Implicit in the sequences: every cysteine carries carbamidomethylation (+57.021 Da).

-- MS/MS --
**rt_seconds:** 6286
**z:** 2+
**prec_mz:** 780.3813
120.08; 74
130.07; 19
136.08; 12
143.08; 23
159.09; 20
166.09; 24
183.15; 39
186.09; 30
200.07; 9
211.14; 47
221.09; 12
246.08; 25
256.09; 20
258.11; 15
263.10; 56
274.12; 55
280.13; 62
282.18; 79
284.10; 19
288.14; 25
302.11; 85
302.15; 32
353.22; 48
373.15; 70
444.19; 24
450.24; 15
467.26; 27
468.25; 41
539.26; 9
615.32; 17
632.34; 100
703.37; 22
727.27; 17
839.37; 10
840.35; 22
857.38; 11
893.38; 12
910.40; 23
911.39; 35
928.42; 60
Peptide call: DWAAENGLAPLAANF
Match probability: 0.99
Error: +4.1 ppm
Intensity explained: 82%
Organism: Sordaria macrospora
Peptide ends: one end was not made by the enzyme
Matched peaks: y6 (632.34), b2 (302.11), int(LAP) (282.18), imm F (120.08), b3 (373.15), y2 (280.13), b9 (928.42), y2-NH3 (263.10), a2 (274.12), int(APLA) (353.22), int(PL) (211.14), int(PL-CO) (183.15), b9-NH3 (911.39), int(AN) (186.09), int(PLAAN) (467.26), b4 (444.19), y1 (166.09), b9-H2O (910.40), int(AA) (143.08), y7 (703.37), b8-NH3 (840.35), imm W (159.09), b2-H2O (284.10), y6-NH3 (615.32), b7-NH3 (727.27), b8 (857.38), b8-H2O (839.37)

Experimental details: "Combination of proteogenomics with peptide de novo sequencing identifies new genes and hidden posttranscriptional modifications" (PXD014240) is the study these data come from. The biological material was derived from Sordaria macrospora. Sample details: strain: R19027 (wild type); genotype: wild type; genome: PRJNA391581; material: mycelium; time: 7 days; medium: BMM liquid medium; method: trypsin digestion, pH 8. Digestion was done with trypsin.